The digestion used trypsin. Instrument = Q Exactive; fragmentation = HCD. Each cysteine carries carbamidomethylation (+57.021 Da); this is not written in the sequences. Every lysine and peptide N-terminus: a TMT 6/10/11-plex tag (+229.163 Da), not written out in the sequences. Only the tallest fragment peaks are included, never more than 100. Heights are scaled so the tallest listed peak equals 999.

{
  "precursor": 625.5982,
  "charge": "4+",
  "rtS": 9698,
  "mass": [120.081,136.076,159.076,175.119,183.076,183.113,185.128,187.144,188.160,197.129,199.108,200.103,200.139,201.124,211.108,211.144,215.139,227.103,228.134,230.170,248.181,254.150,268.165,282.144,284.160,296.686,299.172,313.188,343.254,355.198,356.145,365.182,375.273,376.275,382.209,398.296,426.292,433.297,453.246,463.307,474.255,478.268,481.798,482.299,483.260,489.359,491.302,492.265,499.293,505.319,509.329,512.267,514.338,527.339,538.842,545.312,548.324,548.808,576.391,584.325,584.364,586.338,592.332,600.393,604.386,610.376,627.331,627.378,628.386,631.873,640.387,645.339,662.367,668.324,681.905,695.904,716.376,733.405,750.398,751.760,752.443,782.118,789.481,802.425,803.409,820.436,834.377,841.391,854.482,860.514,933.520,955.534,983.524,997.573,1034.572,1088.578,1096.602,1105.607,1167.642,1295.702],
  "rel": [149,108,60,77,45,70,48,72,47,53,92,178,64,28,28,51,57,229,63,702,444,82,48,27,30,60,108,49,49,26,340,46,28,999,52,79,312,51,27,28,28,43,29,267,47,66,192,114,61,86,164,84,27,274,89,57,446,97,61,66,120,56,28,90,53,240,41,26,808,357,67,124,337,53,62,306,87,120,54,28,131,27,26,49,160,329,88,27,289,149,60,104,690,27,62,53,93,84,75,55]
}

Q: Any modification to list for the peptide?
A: None to report.

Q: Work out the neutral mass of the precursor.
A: 2498.364 Da, calculated as (m/z − 1.00728) × 4.

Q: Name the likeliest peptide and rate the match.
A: PVTTPEEIAQVATISANGDK
Estimated confidence: 0.99

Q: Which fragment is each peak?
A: 159.08 int SA, 183.11 int VT-18, 185.13 int IA, 187.14 int TI-28, 197.13 int TI-18, 199.11 int TP, 200.10 int AQ, 200.14 int QV-28, 201.12 int VT, 215.14 int TI, 227.10 int PE, 228.13 int QV, 230.17 whole tag, 299.17 int AQV, 313.19 int IAQ, 356.15 int PEE, 376.28 y1, 398.30 a2, 426.29 b2, 491.30 y2, 509.33 b3-18, 527.34 b3, 548.32 y3, 600.39 a4, 610.38 b4-18, 628.39 b4, 645.34 y4-17, 662.37 y4, 668.32 int PEEIAQ, 716.38 y5-17, 733.41 y5, 802.43 y6-18, 803.41 y6-17, 820.44 y6, 854.48 b6, 933.52 y7, 955.53 a7, 983.52 b7, 1034.57 y8, 1088.58 y9-17, 1096.60 b8, 1105.61 y9, 1167.64 b9, 1295.70 b10

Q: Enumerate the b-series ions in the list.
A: b2, b3, b4, b6, b7, b8, b9 and b10.

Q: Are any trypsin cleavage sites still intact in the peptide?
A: Count: 0.

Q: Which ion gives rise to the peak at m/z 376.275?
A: m/z 376.275, ion y1, the last residue (K), charge 1+.